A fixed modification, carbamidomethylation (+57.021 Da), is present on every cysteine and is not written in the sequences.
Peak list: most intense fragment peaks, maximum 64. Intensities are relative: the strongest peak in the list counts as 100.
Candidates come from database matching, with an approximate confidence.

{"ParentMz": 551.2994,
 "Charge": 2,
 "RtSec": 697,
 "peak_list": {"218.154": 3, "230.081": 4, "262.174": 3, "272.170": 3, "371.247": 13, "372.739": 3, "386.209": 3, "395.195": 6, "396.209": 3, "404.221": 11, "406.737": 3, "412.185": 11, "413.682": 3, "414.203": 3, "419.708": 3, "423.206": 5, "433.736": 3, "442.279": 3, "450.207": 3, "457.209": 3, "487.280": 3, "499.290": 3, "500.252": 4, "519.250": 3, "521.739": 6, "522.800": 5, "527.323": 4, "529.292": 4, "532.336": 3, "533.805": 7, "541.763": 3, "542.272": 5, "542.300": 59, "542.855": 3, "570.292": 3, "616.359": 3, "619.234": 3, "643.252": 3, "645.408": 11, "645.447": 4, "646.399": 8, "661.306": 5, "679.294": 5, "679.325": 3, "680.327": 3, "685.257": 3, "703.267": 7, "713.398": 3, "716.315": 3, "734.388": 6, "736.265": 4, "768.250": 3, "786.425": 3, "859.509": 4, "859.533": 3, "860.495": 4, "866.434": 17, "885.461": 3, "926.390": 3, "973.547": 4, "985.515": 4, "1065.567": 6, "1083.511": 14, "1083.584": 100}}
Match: QNDVLKADAK
Match confidence: high
Modifications: none | Chemical formula: C46H80N14O17 | Intensity explained: 28% | Cleavages seen: 7 of 9 | Order not fixed by the main ion series: A7-D8, A9-K10
Matched peaks:
- 218.154: y2+
- 404.221: y4+
- 645.408: y6+
- 372.739: y7++
- 859.509: y8+
- 973.547: y9+
- 487.280: y9++
- 457.209: b4+
- 570.292: b5+
- 386.209: y4-H2O+
- 866.434: b8-H2O+
- 433.736: b8-H2O++
- 542.300: prec-H2O++

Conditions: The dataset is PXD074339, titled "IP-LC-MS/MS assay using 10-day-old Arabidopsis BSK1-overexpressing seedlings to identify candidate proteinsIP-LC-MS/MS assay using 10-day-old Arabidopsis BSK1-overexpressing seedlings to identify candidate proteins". Taxon: Arabidopsis thaliana. Recorded for this sample: material: seedlings; time: 10 days; extract: anti-GFP immunoprecipitation. Enzyme: trypsin. Acquired on timsTOF Pro with CID.